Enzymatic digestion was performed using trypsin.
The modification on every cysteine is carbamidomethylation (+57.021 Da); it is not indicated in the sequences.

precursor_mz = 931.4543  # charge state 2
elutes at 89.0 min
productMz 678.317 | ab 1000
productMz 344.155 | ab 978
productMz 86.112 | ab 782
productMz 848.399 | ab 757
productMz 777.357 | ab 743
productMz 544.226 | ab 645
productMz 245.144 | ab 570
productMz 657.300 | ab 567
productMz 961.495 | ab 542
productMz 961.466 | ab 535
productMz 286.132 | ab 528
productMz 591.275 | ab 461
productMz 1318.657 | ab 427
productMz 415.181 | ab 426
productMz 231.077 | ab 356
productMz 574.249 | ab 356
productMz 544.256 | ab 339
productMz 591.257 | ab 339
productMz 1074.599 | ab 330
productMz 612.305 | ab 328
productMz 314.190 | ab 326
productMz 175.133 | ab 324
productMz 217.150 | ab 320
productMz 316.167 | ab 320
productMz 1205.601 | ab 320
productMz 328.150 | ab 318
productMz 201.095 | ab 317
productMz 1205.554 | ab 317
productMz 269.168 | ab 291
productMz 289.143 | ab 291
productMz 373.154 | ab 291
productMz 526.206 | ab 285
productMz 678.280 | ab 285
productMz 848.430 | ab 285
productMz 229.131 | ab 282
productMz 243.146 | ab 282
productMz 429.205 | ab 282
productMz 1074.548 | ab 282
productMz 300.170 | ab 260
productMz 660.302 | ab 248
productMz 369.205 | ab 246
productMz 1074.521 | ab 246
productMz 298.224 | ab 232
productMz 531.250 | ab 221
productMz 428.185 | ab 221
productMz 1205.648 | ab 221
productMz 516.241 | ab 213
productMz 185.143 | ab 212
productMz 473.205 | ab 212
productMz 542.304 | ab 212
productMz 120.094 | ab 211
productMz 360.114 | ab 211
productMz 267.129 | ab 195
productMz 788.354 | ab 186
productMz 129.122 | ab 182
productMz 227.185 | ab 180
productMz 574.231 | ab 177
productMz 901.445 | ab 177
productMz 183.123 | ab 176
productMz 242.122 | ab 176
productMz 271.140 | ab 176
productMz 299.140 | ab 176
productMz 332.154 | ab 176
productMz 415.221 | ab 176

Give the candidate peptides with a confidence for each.
DDLAEIMLLAVSPGMMR - 99%

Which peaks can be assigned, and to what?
{"y2-17": 289.143, "b3": 344.155, "SPGM internal": 373.154, "b4": 415.181, "DLAE internal": 429.205, "b5-18": 526.206, "b5": 544.226, "y5-17": 574.249, "y5": 591.275, "b6": 657.300, "y6-18": 660.302, "y6": 678.317, "y7": 777.357, "b7": 788.354, "y8": 848.399, "b8": 901.445, "y9": 961.495, "y10": 1074.599, "y11": 1205.601, "y12": 1318.657}

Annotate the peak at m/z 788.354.
m/z 788.354 = b7; the first 7 residues (DDLAEIM), charge 1+.

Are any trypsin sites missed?
No.

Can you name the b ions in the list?
b3, b4, b5, b6, b7 and b8.

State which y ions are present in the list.
y5, y6, y7, y8, y9, y10, y11 and y12.